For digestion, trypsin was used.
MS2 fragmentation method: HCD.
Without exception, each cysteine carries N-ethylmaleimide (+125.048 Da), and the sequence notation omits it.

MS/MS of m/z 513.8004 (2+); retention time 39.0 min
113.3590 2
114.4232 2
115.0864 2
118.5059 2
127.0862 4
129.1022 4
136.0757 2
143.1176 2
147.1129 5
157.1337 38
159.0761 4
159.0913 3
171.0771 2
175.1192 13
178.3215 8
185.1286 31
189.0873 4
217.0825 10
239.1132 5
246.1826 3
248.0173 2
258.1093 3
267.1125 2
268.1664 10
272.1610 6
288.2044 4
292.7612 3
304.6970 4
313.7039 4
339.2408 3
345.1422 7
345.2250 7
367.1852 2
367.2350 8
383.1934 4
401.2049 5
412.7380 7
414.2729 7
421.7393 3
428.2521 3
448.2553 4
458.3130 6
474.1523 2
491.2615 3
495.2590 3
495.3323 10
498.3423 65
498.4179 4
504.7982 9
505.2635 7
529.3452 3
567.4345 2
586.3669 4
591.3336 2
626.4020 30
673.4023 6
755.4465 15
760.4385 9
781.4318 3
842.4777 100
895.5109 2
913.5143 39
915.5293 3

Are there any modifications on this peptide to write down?
No.

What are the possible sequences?
1. LASEQPILR, probability 99%

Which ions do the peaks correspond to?
175.1192	y1
288.2044	y2
498.3423	y4
626.4020	y5
313.7039	y5²⁺
755.4465	y6
842.4777	y7
421.7393	y7²⁺
913.5143	y8
185.1286	b2
272.1610	b3
401.2049	b4
412.7380	y7-H2O²⁺
895.5109	y8-H2O
448.2553	y8-H2O²⁺
383.1934	b4-H2O
157.1337	a2
504.7982	parent-H2O²⁺
159.0761	internal-AS
189.0873	internal-SE-CO
217.0825	internal-SE
258.1093	internal-EQ
345.1422	internal-SEQ